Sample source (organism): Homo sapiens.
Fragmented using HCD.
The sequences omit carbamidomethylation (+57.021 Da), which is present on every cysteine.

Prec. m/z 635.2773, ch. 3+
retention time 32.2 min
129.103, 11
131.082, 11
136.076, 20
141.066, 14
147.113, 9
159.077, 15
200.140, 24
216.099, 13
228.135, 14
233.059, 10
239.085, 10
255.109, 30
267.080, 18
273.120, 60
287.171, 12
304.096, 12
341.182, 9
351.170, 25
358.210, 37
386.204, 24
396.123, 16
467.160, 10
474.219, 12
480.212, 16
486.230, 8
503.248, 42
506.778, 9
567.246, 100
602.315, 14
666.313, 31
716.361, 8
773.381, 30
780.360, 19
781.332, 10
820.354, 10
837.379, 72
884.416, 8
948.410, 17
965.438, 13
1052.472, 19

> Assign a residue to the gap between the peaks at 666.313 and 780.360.
Difference 114.047, in line with asparagine (N) (residue mass 114.043).

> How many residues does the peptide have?
Number of residues: 17.

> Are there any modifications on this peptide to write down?
Yes, record oxidation on M16.

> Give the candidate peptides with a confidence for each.
TNIYCEASQGNVSEGM(ox)K
Conf.: near certain, 99%

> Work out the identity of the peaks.
y1-H2O+ = 129.103 | int. AS-CO = 131.082 | imm. Y = 136.076 | int. AS-H2O = 141.066 | y1+ = 147.113 | int. AS = 159.077 | int. NI-CO = 200.140 | b2+ = 216.099 | int. NI = 228.135 | int. SQG-H2O = 255.109 | int. SQG = 273.120 | y3-CH4SO+ = 287.171 | y3+ = 351.170 | y9-H2O++ = 474.219 | y4+ = 480.212 | y5-CH4SO+ = 503.248 | y5+ = 567.246 | y6-CH4SO+ = 602.315 | y6+ = 666.313 | y7-CH4SO+ = 716.361 | y8-CH4SO+ = 773.381 | y7+ = 780.360 | y8-NH3+ = 820.354 | y8+ = 837.379 | y9-NH3+ = 948.410 | y9+ = 965.438 | y10+ = 1052.472